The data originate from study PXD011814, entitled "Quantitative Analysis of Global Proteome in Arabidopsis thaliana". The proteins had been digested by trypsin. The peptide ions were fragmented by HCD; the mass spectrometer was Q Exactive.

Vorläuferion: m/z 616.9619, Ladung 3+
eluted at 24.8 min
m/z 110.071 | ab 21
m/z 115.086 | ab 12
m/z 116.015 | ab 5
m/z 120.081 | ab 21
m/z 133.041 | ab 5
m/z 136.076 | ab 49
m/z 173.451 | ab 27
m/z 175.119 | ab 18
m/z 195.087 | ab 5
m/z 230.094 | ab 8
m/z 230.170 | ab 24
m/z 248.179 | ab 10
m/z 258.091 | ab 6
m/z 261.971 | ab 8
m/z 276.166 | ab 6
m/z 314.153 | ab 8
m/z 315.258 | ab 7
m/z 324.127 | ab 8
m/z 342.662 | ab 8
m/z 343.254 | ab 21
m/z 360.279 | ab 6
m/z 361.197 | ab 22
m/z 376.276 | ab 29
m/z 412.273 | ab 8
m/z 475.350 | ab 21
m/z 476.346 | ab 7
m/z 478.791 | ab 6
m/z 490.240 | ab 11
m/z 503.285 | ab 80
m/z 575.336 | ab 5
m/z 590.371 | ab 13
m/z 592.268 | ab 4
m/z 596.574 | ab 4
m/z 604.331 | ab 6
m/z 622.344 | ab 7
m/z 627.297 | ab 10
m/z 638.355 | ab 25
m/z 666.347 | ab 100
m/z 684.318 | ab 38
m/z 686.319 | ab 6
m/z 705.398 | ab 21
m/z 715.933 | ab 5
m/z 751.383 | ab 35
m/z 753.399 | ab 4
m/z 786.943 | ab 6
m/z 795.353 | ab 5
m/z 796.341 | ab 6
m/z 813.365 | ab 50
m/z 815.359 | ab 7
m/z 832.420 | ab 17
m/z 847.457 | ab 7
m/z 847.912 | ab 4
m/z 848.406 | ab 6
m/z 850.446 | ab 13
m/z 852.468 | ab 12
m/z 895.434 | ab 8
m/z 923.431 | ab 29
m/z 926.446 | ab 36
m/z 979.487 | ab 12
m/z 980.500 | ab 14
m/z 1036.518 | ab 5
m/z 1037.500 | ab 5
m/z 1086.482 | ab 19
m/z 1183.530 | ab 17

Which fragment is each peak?
| m/z | ion |
|---|---|
| 175.119 | y1 +R |
| 361.197 | y2 +W |
| 490.240 | y3 +E |
| 627.297 | y4 +H |
| 314.153 | y4^2 |
| 684.318 | y5 +G |
| 342.662 | y5^2 |
| 813.365 | y6 +E |
| 926.446 | y7 +L |
| 1086.482 | y8 +C[Carbamidomethyl] |
| 1183.530 | y9 +P |
| 592.268 | y9^2 |
| 343.254 | b1 +[TMT6plex]-I |
| 503.285 | b2 +C[Carbamidomethyl] |
| 666.347 | b3 +Y |
| 923.431 | b5 +PC[Carbamidomethyl] |
| 1036.518 | b6 +L |
| 795.353 | y6-18 |
| 796.341 | y6-17 |
| 315.258 | a1 |
| 638.355 | a3 |
| 895.434 | a5 |
| 195.087 | int. GH |
| 230.094 | int. PC[Carbamidomethyl]-28 |
| 258.091 | int. PC[Carbamidomethyl] |
| 324.127 | int. EGH |
| 110.071 | imm. H |
| 133.041 | imm. C(cam) |
| 136.076 | imm. Y |
| 230.170 | intact tag |

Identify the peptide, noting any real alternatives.
[TMT6plex]-IC[Carbamidomethyl]YPC[Carbamidomethyl]LEGHEWR
Conf.: 99%